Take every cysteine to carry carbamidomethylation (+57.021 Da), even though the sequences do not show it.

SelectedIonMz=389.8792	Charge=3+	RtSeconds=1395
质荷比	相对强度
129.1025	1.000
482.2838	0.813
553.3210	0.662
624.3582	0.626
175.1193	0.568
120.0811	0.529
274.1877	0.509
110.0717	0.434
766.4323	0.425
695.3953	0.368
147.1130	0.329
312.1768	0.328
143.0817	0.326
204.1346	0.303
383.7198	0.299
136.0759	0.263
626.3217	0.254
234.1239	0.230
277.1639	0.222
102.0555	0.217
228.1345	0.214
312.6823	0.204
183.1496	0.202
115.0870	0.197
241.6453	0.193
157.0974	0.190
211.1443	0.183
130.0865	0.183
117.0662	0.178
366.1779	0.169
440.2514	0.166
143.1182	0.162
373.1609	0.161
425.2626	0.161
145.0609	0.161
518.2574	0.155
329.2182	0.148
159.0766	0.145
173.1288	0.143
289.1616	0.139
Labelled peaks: 175.1193: y1 +R; 312.1768: y2 +H; 425.2626: y3 +L; 482.2838: y4 +G; 241.6453: y4++; 553.3210: y5 +A; 277.1639: y5++; 624.3582: y6 +A; 312.6823: y6++; 695.3953: y7 +A; 766.4323: y8 +A; 383.7198: y8++; 145.0609: b2 +GS; 117.0662: a2; 115.0870: internal-AA-CO; 129.1025: internal-GV-CO; 143.0817: internal-AA; 157.0974: internal-GV; 159.0766: internal-TG; 228.1345: internal-GVA; 110.0717: H immonium
Possible peptides:
  GSTGVAAAAGLHR (prob. 0.99)
Modified residues: none; Chemical formula: C48H82N18O16; Calculated monoisotopic mass: 1166.6156 Da; Error: +0.1 ppm; Intensity explained: 63%; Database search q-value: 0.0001; Organism: Mus musculus; Measured neutral mass: 1166.616 Da; Stretches of unproven order: G1-S2, T3-V5

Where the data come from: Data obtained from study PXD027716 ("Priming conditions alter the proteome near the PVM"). The sample comes from Mus musculus. Experimental condition: strain: T. gondii ME49 expressing GFP and luciferase; material: bone marrow-derived dendritic cells; treatment: Toxoplasma gondii infection; time: 2 h post-infection. Proteins were proteolysed with trypsin. Fragmentation by HCD; spectra measured on Q Exactive HF.